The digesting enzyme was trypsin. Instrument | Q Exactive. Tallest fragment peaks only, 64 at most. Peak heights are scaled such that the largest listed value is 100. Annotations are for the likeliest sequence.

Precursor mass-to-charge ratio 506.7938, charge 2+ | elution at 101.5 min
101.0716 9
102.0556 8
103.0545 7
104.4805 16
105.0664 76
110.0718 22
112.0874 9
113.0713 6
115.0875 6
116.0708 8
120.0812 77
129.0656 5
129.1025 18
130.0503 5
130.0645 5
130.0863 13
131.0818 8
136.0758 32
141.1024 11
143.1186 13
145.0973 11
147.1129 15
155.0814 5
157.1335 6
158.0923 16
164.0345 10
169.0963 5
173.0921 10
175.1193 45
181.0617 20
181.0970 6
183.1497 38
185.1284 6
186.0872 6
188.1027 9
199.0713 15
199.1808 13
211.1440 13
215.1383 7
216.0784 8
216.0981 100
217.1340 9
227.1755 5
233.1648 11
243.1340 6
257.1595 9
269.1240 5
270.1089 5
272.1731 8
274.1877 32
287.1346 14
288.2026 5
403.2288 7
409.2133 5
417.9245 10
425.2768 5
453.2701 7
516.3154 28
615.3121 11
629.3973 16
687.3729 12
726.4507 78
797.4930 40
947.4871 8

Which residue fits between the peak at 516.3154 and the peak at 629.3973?
The spacing of 113.0819 matches leucine or isoleucine (L/I), whose residue mass is 113.0841.

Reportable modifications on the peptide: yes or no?
Modifications to report: none.

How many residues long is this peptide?
Residue count: 9.

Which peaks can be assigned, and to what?
175.12 = y1+, 274.19 = y2+, 403.23 = y3+, 516.32 = y4+, 629.40 = y5+, 726.45 = y6+, 797.49 = y7+, 216.10 = b2+, 287.13 = b3+, 158.09 = y1-NH3+, 257.16 = y2-NH3+, 199.07 = b2-NH3+, 269.12 = b3-H2O+, 270.11 = b3-NH3+, 188.10 = a2+, 453.27 = int(PILE), 101.07 = immonium Q, 102.06 = immonium E, 112.09 = immonium R-NH3

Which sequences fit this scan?
SQAPILEVR
Posterior probability: 0.99

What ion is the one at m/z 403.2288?
Peak m/z 403.2288 -> y3+: the last 3 residues (EVR), charge 1+.